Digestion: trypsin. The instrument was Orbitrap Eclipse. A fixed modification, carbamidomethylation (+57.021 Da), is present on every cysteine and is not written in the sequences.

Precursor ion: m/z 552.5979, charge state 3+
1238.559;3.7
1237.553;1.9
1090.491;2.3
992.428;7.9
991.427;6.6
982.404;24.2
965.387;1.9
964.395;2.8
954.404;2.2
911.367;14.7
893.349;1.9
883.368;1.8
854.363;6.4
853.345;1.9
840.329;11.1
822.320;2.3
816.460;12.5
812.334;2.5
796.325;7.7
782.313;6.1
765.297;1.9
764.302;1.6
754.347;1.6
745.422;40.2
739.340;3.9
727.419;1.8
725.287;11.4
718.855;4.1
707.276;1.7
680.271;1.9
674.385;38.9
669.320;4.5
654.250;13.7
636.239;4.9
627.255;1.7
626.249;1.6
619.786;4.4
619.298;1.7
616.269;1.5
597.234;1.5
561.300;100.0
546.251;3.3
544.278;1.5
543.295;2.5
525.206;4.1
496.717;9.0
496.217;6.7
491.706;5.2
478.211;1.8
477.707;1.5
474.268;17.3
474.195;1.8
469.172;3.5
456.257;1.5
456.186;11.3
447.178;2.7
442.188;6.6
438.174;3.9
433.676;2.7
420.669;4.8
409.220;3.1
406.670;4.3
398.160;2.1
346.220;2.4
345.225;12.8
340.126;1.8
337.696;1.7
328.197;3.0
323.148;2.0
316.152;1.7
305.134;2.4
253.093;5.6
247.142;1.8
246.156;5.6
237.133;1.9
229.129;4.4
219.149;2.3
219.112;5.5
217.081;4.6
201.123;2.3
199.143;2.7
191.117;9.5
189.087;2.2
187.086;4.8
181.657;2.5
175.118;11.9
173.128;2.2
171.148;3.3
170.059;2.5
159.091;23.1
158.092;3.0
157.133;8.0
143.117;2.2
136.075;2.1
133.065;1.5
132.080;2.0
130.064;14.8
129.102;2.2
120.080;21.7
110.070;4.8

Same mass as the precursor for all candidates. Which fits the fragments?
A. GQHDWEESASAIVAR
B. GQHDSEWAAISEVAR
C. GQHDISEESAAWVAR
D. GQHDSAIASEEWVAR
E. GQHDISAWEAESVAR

Candidate B, GQHDSEWAAISEVAR. Looking at matched b and y ions, we get 5 for A, 19 for B, 5 for C, 6 for D and 6 for E.

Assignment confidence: high
Peak annotations:
110.070	immonium H
158.092	a2
159.091	immonium W
173.128	IS-CO internal
175.118	y1
189.087	SE-CO internal
201.123	IS internal
217.081	SE internal
229.129	y2-NH3
246.156	y2
253.093	HD internal
305.134	b3-H2O
316.152	SEV internal
323.148	b3
328.197	y3-NH3
337.696	y6++
340.126	HDS internal
345.225	y3
420.669	b7++
438.174	b4
447.178	b8-H2O++
456.186	b8++
456.257	y4-H2O
469.172	HDSE internal
474.268	y4
491.706	b9++
525.206	b5
543.295	y5-H2O
544.278	y5-NH3
561.300	y5
626.249	a6
636.239	b6-H2O
654.250	b6
674.385	y6
745.422	y7
812.334	a7
816.460	y8
822.320	b7-H2O
840.329	b7
883.368	a8
893.349	b8-H2O
911.367	b8
954.404	a9
964.395	b9-H2O
982.404	b9
Probable co-eluting peptide: FAVVFVHDQSDYAR [z=3] - b2 219.112, y3 409.220, y6 739.340, y7 854.363, y8 991.427, y9 1090.491